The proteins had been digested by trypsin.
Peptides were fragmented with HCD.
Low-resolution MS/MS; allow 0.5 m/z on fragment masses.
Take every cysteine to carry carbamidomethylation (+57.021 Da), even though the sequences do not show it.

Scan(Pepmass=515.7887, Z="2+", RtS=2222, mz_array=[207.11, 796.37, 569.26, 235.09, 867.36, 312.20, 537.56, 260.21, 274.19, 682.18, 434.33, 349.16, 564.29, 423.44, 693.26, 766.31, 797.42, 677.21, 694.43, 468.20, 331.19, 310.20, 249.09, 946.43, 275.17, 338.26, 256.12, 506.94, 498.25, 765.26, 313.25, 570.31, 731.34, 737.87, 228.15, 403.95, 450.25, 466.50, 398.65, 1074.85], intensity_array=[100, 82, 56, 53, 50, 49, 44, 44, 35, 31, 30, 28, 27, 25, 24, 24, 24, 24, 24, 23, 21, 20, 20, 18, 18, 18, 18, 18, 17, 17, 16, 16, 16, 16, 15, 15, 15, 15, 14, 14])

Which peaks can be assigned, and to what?
- y2 +LK, 260.21
- y3 +A, 331.19
- y4 +H, 468.20
- y5 +T, 569.26
- y6 +I, 682.18
- y7 +N, 796.37
- y7++, 398.65
- y8 +A, 867.36
- b2 +YA, 235.09
- b3 +N, 349.16
- a2, 207.11
- prec-H2O++, 506.94
- y5 M+1, 570.31
- y7 M+1, 797.42

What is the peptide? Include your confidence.
  YANITHALK, probability 0.99

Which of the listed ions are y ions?
y2, y3, y4, y5, y6, y7 and y8.

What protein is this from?
Phosphate import ATP-binding protein PstB 2 (pstB2, P46341), residues 120 to 128.